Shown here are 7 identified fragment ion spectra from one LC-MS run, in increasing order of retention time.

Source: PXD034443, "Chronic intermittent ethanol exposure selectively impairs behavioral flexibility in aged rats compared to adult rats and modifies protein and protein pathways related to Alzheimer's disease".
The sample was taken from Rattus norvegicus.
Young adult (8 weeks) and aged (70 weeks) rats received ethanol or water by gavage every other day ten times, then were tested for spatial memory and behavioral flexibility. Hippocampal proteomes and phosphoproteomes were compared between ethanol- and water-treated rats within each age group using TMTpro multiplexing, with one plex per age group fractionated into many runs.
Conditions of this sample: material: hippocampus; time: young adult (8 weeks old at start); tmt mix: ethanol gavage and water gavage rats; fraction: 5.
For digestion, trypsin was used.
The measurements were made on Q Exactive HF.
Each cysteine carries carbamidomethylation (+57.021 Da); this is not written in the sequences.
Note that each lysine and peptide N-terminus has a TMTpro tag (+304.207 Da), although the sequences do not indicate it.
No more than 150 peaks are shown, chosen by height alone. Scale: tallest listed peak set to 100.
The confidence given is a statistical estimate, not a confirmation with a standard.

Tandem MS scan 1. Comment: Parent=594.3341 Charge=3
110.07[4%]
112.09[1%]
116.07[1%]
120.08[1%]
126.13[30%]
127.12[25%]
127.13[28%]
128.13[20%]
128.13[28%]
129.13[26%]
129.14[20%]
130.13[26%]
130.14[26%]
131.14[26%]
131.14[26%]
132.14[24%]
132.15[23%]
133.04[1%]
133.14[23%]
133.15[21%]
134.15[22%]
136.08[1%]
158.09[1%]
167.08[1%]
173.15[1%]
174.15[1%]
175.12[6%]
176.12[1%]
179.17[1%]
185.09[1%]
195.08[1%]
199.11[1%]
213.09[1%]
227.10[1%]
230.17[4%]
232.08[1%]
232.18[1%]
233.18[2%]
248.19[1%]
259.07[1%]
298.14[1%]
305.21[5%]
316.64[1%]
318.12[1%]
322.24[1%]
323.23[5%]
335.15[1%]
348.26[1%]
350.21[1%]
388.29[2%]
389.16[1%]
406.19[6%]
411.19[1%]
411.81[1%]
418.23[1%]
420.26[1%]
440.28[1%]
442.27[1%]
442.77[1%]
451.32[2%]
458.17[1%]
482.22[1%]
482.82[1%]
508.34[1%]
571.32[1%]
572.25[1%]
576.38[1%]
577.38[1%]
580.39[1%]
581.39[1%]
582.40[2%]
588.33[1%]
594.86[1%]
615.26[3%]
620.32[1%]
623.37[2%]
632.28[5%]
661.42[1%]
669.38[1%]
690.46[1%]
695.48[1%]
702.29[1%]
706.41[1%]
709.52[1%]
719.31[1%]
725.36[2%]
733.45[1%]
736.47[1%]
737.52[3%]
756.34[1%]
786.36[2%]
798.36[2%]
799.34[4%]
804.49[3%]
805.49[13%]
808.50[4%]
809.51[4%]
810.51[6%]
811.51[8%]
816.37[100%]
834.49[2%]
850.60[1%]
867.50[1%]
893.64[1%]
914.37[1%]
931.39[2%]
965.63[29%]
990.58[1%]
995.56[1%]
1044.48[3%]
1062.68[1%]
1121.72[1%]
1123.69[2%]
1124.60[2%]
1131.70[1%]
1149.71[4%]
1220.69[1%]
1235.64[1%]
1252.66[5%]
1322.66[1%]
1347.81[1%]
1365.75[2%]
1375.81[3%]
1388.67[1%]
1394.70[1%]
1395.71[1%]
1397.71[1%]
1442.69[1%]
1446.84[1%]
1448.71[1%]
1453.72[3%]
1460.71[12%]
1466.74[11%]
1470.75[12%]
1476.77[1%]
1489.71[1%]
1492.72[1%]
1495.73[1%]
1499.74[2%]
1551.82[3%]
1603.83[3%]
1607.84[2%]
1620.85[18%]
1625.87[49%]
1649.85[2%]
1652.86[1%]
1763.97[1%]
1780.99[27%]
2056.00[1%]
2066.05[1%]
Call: KLDPSPEACR - 0.99
Calculated monoisotopic mass: 1779.9798 Da
Organism: Rattus norvegicus
Fragment matches:
112.09,imm. R-NH3
126.13,reporter ion
127.12,reporter ion
127.13,reporter ion
128.13,reporter ion
128.13,reporter ion
129.13,reporter ion
129.14,reporter ion
130.13,reporter ion
130.14,reporter ion
131.14,reporter ion
131.14,reporter ion
132.14,reporter ion
132.15,reporter ion
133.04,imm. C(cam)
133.14,reporter ion
133.15,reporter ion
134.15,reporter ion
158.09,y1-NH3
167.08,int(PS-H2O)
175.12,y1
176.12,y1 13C
185.09,int(PS)
199.11,int(PE-CO)
213.09,int(DP)
227.10,int(PE)
232.08,int(AC)
298.14,int(PEA)
305.21,cleaved tag
316.64,y5++
318.12,y2-NH3
335.15,y2
389.16,y3-NH3
406.19,y3
411.19,int(PSPE)
458.17,int(PEAC)
482.22,int(PSPEA)
588.33,parent-H2O+++
615.26,y5-NH3
632.28,y5
702.29,y6-NH3
709.52,a1
719.31,y6
737.52,b1
798.36,y7-H2O
799.34,y7-NH3
816.37,y7
850.60,b2
914.37,y8-NH3
931.39,y8
965.63,b3
1044.48,y9
1062.68,b4
1121.72,a5
1131.70,b5-H2O
1149.71,b5
1347.81,a7
1375.81,b7
1446.84,b8
1780.99,parent

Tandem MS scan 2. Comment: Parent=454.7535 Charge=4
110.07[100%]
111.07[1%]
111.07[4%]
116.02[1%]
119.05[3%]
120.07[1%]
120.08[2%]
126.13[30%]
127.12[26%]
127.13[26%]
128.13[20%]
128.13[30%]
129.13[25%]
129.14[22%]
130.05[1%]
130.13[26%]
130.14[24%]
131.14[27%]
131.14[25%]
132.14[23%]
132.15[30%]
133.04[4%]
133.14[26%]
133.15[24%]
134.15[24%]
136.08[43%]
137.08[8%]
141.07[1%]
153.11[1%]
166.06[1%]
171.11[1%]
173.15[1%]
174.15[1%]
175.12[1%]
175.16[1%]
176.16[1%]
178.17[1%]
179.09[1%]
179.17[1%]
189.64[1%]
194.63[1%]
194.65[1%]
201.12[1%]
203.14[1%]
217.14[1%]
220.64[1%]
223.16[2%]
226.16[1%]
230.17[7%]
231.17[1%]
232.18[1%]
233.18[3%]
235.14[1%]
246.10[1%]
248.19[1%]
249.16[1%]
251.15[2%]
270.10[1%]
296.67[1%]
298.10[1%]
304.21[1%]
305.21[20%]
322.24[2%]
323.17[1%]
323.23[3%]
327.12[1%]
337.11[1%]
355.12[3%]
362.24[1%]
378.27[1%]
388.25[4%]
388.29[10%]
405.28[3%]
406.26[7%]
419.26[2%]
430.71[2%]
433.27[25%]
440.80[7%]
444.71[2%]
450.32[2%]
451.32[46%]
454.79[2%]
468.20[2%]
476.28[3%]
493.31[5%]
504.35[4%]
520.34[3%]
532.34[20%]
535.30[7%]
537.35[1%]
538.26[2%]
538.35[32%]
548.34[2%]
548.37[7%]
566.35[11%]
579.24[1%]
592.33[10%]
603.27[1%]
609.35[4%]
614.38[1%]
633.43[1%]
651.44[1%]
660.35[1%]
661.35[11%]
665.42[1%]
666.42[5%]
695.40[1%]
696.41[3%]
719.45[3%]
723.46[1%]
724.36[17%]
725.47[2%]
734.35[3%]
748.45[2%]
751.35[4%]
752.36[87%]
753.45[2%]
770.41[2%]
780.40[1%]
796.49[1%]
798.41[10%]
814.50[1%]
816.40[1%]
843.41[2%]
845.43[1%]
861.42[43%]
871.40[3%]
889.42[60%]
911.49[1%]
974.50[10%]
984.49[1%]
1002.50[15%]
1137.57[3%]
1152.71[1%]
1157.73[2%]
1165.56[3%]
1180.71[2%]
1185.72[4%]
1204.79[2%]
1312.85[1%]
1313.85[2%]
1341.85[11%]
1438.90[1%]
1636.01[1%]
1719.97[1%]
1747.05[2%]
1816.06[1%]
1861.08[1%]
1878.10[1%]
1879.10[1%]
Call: TEGCHLYLSK - 0.99
Calculated monoisotopic mass: 1814.9846 Da
Organism: Rattus norvegicus
Fragment matches:
110.07,imm. H
111.07,imm. H 13C
126.13,reporter ion
127.12,reporter ion
127.13,reporter ion
128.13,reporter ion
128.13,reporter ion
129.13,reporter ion
129.14,reporter ion
130.13,reporter ion
130.14,reporter ion
131.14,reporter ion
131.14,reporter ion
132.14,reporter ion
132.15,reporter ion
133.04,imm. C(cam)
133.14,reporter ion
133.15,reporter ion
134.15,reporter ion
136.08,imm. Y
137.08,imm. Y 13C
201.12,int(LS)
223.16,int(HL-CO)
226.16,y1++
251.15,int(HL)
270.10,int(CH-CO)
298.10,int(CH)
305.21,cleaved tag
355.12,int(GCH)
378.27,a1
406.26,b1
451.32,y1
468.20,int(GCHL)
520.34,y2-H2O
535.30,b2
538.35,y2
592.33,b3
633.43,y3-H2O
651.44,y3
724.36,a4
734.35,b4-H2O
752.36,b4
796.49,y4-H2O
814.50,y4
861.42,a5
871.40,b5-H2O
889.42,b5
974.50,a6
984.49,b6-H2O
1002.50,b6
1137.57,a7
1165.56,b7

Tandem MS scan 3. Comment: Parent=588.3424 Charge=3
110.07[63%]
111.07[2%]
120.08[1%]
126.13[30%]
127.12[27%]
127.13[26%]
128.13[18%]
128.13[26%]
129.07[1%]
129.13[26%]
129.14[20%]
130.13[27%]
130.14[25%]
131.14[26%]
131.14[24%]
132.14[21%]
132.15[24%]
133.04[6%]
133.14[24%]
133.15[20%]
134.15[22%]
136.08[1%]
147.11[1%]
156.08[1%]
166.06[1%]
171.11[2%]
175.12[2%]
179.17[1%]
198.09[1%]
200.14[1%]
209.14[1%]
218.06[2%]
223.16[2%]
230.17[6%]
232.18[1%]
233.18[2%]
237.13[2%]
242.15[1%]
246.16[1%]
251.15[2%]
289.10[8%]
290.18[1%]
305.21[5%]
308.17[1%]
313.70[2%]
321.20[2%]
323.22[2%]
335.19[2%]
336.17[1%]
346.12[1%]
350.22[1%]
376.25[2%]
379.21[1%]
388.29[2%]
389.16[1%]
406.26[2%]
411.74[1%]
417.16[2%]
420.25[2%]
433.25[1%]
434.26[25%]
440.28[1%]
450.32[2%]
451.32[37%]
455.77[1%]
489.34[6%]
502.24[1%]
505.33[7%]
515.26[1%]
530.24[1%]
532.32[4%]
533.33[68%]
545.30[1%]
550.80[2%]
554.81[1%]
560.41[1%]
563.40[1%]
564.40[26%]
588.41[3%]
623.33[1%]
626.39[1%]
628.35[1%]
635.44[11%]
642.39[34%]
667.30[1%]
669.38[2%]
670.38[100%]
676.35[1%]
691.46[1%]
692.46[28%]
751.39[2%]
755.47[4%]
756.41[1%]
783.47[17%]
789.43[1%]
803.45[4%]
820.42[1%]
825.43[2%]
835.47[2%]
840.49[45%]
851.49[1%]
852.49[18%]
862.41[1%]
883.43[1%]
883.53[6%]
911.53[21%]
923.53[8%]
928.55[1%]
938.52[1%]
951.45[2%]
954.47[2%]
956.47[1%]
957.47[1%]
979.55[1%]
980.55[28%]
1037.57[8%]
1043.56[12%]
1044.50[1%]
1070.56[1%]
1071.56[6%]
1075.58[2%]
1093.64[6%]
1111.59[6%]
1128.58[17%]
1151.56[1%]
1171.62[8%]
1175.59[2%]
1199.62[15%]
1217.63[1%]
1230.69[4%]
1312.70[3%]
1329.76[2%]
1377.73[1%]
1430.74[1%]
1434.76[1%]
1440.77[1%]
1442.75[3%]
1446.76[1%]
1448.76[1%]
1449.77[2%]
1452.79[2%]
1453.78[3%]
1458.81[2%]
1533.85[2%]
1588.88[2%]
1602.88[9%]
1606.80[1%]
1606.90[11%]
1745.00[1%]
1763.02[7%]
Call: EVHLGACGALK - 0.99
Calculated monoisotopic mass: 1762.0057 Da
Organism: Rattus norvegicus
Fragment matches:
110.07,imm. H
111.07,imm. H 13C
126.13,reporter ion
127.12,reporter ion
127.13,reporter ion
128.13,reporter ion
128.13,reporter ion
129.07,int(GA)
129.13,reporter ion
129.14,reporter ion
130.13,reporter ion
130.14,reporter ion
131.14,reporter ion
131.14,reporter ion
132.14,reporter ion
132.15,reporter ion
133.04,imm. C(cam)
133.14,reporter ion
133.15,reporter ion
134.15,reporter ion
171.11,int(LG)
209.14,int(VH-CO)
218.06,int(CG)
223.16,int(HL-CO)
237.13,int(VH)
242.15,int(LGA)
251.15,int(HL)
289.10,int(GAC)
305.21,cleaved tag
308.17,int(HLG)
346.12,int(GACG)
379.21,int(HLGA)
406.26,a1
411.74,b5-H2O++
434.26,b1
451.32,y1
505.33,a2
533.33,b2
564.40,y2
635.44,y3
642.39,a3
670.38,b3
692.46,y4
755.47,a4
783.47,b4
835.47,y5-NH3
840.49,b5
852.49,y5
883.53,a6
911.53,b6
923.53,y6
980.55,y7
1043.56,a7
1071.56,b7
1093.64,y8
1128.58,b8
1171.62,a9
1199.62,b9
1230.69,y9
1312.70,b10
1329.76,y10
1763.02,parent

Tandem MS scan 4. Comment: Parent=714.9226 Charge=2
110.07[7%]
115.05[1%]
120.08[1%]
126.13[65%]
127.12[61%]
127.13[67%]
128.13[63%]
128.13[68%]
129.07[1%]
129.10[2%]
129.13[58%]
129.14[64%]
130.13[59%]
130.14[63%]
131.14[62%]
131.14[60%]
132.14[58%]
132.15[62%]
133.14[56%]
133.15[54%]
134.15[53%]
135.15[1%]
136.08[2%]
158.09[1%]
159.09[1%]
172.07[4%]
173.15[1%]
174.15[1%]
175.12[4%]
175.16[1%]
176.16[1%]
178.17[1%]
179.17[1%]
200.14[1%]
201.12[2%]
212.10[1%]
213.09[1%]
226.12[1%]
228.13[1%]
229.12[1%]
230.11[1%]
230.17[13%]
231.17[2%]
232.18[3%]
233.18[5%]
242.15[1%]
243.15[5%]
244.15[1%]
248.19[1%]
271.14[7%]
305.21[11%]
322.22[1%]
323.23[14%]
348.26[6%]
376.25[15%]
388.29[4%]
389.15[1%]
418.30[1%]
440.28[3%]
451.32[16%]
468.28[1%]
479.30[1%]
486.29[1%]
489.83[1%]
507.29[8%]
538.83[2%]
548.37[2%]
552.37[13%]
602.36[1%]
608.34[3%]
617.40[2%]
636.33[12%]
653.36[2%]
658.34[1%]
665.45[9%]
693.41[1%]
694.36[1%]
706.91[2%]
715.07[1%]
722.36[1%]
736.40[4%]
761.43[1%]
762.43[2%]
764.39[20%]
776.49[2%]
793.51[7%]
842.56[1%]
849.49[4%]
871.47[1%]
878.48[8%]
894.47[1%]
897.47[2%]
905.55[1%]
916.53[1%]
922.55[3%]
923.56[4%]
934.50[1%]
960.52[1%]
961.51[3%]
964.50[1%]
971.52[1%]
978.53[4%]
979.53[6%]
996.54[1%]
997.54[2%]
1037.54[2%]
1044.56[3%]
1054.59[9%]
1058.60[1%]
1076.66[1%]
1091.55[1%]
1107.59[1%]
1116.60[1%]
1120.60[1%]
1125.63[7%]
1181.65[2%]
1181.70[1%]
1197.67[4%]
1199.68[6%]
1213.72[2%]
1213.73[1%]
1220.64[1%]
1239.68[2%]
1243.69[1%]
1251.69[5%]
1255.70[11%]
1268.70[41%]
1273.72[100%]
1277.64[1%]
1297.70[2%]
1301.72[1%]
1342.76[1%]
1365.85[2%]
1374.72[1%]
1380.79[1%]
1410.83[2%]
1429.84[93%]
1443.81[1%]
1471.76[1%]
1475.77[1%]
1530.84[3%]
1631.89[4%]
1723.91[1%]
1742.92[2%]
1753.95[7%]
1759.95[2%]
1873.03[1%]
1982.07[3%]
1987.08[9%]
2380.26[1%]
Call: AMEQLTK - 0.99
Calculated monoisotopic mass: 1427.8303 Da
Organism: Rattus norvegicus
Fragment matches:
126.13,reporter ion
127.12,reporter ion
127.13,reporter ion
128.13,reporter ion
128.13,reporter ion
129.13,reporter ion
129.14,reporter ion
130.13,reporter ion
130.14,reporter ion
131.14,reporter ion
131.14,reporter ion
132.14,reporter ion
132.15,reporter ion
133.14,reporter ion
133.15,reporter ion
134.15,reporter ion
135.15,reporter ion
305.21,cleaved tag
348.26,a1
376.25,b1
389.15,int(MEQ)
451.32,y1
479.30,a2
507.29,b2
552.37,y2
608.34,a3
636.33,b3
665.45,y3
736.40,a4
764.39,b4
776.49,y4-NH3
793.51,y4
922.55,y5
960.52,b6-H2O
978.53,b6

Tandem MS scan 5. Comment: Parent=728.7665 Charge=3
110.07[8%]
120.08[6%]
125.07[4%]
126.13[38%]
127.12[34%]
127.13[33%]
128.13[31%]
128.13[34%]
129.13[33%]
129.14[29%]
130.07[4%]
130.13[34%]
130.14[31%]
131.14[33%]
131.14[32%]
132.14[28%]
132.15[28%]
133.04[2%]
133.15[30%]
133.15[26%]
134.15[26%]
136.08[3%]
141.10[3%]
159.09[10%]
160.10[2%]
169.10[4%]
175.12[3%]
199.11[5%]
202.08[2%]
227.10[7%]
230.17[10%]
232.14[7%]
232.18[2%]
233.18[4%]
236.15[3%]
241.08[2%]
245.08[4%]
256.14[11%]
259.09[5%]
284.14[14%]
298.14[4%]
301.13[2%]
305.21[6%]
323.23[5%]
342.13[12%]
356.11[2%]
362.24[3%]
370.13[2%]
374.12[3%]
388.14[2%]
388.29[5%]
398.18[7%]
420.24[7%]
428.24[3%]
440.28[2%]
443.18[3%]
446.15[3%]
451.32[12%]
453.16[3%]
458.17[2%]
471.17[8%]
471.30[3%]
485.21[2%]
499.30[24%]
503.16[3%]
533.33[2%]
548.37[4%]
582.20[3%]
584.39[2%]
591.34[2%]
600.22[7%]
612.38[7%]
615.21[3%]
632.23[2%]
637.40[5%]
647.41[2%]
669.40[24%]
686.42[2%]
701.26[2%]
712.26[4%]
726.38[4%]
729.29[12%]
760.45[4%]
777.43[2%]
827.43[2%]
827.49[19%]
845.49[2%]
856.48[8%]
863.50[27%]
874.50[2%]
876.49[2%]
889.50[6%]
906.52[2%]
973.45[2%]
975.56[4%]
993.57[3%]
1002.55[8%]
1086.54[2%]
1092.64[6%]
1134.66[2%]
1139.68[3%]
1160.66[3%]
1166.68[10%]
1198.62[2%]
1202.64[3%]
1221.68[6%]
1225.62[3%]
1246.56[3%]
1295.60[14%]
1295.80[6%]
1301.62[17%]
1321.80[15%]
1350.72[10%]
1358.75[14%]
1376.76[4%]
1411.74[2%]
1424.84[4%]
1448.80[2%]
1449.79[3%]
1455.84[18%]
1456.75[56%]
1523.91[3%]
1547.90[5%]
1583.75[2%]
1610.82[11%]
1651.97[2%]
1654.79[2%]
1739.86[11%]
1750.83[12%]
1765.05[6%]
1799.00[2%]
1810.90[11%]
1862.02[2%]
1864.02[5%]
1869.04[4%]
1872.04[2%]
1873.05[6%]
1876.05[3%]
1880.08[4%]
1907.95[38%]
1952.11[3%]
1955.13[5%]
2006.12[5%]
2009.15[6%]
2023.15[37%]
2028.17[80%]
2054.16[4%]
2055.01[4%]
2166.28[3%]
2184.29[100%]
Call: DLQVEKPEWK - 0.90
Calculated monoisotopic mass: 2183.2772 Da
Organism: Rattus norvegicus
Fragment matches:
126.13,reporter ion
127.12,reporter ion
127.13,reporter ion
128.13,reporter ion
128.13,reporter ion
129.13,reporter ion
129.14,reporter ion
130.13,reporter ion
130.14,reporter ion
131.14,reporter ion
131.14,reporter ion
132.14,reporter ion
132.15,reporter ion
133.15,reporter ion
133.15,reporter ion
134.15,reporter ion
159.09,imm. W
160.10,imm. W 13C
305.21,cleaved tag
420.24,b1
451.32,y1
533.33,b2
637.40,y2
760.45,b4
845.49,y4-H2O
863.50,y4
889.50,b5
1295.80,y5
1321.80,b6
1424.84,y6
1523.91,y7
1547.90,b8
1651.97,y8
1765.05,y9
2184.29,parent
Likely also present: GHIGWFPAECVEEVQCKPR/4 at m/z 727.63, with y1 175.12, b2 499.30, b3 612.38, b4 669.40, b6 1002.55, y9 1448.80

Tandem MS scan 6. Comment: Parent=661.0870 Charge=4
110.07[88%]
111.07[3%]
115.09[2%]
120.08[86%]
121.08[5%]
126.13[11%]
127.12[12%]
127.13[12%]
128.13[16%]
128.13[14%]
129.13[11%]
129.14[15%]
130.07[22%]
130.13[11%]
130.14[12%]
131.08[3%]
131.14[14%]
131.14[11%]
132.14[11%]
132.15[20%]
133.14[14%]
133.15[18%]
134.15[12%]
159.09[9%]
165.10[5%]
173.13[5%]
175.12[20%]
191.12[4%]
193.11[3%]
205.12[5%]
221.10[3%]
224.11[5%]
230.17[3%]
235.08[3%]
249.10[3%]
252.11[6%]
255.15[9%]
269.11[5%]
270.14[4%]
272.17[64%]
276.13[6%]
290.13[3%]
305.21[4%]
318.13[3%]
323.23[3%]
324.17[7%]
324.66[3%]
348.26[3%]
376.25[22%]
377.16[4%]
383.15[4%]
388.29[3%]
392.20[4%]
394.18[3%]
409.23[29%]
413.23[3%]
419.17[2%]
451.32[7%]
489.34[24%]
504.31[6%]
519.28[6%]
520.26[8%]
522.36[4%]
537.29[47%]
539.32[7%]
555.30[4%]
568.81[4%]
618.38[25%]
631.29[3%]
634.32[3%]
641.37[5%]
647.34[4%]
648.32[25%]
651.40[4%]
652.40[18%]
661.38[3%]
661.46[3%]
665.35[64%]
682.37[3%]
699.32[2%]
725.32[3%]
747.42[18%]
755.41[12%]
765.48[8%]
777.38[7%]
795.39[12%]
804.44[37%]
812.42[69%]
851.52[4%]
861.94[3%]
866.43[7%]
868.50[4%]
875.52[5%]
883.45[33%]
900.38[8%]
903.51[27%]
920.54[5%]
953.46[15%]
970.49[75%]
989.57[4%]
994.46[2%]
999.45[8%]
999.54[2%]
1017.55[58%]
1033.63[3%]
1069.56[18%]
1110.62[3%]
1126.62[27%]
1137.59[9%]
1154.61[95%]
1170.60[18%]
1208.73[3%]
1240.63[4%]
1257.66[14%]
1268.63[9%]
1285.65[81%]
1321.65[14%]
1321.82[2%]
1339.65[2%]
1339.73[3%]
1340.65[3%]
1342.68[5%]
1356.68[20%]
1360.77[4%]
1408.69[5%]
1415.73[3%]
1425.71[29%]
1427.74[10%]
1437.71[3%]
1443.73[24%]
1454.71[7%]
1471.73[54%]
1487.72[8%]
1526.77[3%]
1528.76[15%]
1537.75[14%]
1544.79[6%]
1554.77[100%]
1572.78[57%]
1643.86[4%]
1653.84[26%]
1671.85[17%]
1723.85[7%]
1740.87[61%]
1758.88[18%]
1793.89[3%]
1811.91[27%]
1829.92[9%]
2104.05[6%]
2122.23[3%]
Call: AIEEGVNHMWTVSAFQQHPR - 0.99
Calculated monoisotopic mass: 2640.3192 Da
Fragment matches:
110.07,imm. H
111.07,imm. H 13C
120.08,imm. F
121.08,imm. F 13C
126.13,reporter ion
127.12,reporter ion
127.13,reporter ion
128.13,reporter ion
128.13,reporter ion
129.13,reporter ion
129.14,reporter ion
130.13,reporter ion
130.14,reporter ion
131.14,reporter ion
131.14,reporter ion
132.14,reporter ion
132.15,reporter ion
133.14,reporter ion
133.15,reporter ion
134.15,reporter ion
159.09,imm. W
175.12,y1
205.12,y3++
224.11,int(NH-CO)
252.11,int(NH)
255.15,y2-NH3
269.11,int(HM)
272.17,y2
276.13,int(FQ)
290.13,int(MW-CO)
305.21,cleaved tag
318.13,int(MW)
324.17,y8+++
324.66,y5-NH3++
348.26,a1
376.25,b1
383.15,int(NHM)
392.20,y3-NH3
394.18,int(QQH)
409.23,y3
419.17,int(MWT)
489.34,b2
519.28,y4-H2O
520.26,y4-NH3
537.29,y4
568.81,b8-H2O++
618.38,b3
634.32,b9-H2O++
648.32,y5-NH3
665.35,y5
747.42,b4
795.39,y6-NH3
804.44,b5
812.42,y6
866.43,y7-NH3
875.52,a6
883.45,y7
903.51,b6
953.46,y8-NH3
970.49,y8
999.54,b7-H2O
1017.55,b7
1069.56,y9
1126.62,a8
1137.59,b8-NH3
1154.61,b8
1170.60,y10
1257.66,a9
1268.63,b9-NH3
1285.65,b9
1339.65,y11-NH3
1340.65,y11-NH3 13C
1356.68,y11
1443.73,a10
1454.71,b10-NH3
1471.73,b10
1487.72,y12
1544.79,a11
1554.77,b11-H2O
1572.78,b11
1643.86,a12
1653.84,b12-H2O
1671.85,b12
1740.87,b13-H2O
1758.88,b13
1811.91,b14-H2O
1829.92,b14

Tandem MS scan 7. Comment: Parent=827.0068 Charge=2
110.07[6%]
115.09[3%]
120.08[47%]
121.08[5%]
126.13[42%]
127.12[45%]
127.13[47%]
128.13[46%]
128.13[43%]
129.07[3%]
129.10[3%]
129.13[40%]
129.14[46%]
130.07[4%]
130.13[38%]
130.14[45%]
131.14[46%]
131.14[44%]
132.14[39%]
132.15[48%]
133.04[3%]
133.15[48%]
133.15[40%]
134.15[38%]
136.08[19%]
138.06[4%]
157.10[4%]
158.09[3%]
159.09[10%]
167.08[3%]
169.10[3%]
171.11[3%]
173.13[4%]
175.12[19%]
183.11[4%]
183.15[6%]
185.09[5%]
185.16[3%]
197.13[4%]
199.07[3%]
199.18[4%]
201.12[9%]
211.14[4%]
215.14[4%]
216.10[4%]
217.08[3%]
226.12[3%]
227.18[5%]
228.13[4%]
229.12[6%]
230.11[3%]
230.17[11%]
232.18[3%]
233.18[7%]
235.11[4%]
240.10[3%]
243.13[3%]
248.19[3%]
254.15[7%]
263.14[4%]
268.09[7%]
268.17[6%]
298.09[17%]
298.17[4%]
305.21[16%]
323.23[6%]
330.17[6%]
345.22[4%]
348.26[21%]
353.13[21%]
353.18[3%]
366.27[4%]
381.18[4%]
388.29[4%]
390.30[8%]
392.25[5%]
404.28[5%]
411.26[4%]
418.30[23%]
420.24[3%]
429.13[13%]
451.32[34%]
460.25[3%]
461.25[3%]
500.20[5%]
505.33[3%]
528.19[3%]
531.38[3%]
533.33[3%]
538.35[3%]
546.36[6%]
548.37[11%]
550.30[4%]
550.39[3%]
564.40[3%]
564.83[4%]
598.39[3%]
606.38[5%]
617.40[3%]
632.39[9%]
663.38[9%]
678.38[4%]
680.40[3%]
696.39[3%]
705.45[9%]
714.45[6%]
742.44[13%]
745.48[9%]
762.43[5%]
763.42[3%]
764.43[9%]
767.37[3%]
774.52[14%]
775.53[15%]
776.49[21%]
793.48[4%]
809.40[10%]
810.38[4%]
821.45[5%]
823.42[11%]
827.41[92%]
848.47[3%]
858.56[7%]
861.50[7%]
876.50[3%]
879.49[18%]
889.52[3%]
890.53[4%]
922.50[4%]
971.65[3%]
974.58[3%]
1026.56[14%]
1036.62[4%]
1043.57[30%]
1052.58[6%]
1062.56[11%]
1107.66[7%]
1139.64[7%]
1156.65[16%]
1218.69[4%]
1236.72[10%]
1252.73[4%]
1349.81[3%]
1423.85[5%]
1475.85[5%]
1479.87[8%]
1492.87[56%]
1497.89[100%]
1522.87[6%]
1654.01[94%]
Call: LQAFDFLLLLR - 0.99
Calculated monoisotopic mass: 1651.9986 Da
Organism: Rattus norvegicus
Fragment matches:
120.08,imm. F
121.08,imm. F 13C
126.13,reporter ion
127.12,reporter ion
127.13,reporter ion
128.13,reporter ion
128.13,reporter ion
129.13,reporter ion
129.14,reporter ion
130.13,reporter ion
130.14,reporter ion
131.14,reporter ion
131.14,reporter ion
132.14,reporter ion
132.15,reporter ion
133.15,reporter ion
133.15,reporter ion
134.15,reporter ion
158.09,y1-NH3
175.12,y1
305.21,cleaved tag
390.30,a1
418.30,b1
546.36,b2
617.40,b3
774.52,y6
879.49,b5
1026.56,b6
1036.62,y8
1107.66,y9
1139.64,b7
1218.69,y10-NH3
1252.73,b8